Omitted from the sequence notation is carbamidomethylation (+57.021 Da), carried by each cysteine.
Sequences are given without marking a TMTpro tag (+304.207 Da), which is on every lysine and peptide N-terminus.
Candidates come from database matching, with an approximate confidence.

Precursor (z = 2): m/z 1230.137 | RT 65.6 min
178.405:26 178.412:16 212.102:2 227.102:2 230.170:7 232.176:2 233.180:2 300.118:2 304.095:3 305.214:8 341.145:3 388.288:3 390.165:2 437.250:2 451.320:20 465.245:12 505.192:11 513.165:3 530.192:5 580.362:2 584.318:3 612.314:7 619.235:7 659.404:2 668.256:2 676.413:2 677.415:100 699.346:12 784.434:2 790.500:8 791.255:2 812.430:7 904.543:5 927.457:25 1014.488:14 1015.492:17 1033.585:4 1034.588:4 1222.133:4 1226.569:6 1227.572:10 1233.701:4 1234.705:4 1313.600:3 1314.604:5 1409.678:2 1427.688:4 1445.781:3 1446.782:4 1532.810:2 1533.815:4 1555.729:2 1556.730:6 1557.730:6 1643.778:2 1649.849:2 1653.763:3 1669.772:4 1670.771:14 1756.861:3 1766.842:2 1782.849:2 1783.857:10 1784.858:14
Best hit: CFSIDSPDSLENIPEK (0.99)
Calculated mass: 2458.2547 Da; Bonds covered: 14 of 15; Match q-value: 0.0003; Measured neutral mass: 2458.259 Da
Fragment annotation: internal PE = 227.102, internal DSP = 300.118, intact tag = 305.214, a1 = 437.250, y1 = 451.320, b1 = 465.245, y2 = 580.362, a2 = 584.318, b2 = 612.314, y3-18 = 659.404, y3 = 677.415, b3 = 699.346, a4 = 784.434, y4 = 790.500, b4 = 812.430, y5 = 904.543, b5 = 927.457, b6 = 1014.488, b6 13C = 1015.492, y6 = 1033.585, y6 13C = 1034.588, b8 = 1226.569, y8 = 1233.701, y8 13C = 1234.705, b9 = 1313.600, y10 = 1445.781, y10 13C = 1446.782, y11 = 1532.810, y11 13C = 1533.815, b11 = 1555.729, b12 = 1669.772, b13 = 1782.849

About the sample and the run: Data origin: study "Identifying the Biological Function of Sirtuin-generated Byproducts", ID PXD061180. In terms of species, the sample is from Homo sapiens. Sample details: strain: HCT116; material: cell lysate; extract: soluble fraction after 48-58 °C heat gradient; multiplexed treatments: water control, O-acetyl-ADP-ribose, ADP-ribose, nicotinamide, NAD, AMP (1 mM each). The digest was prepared with trypsin. Data were collected with HCD fragmentation on Orbitrap Fusion Lumos.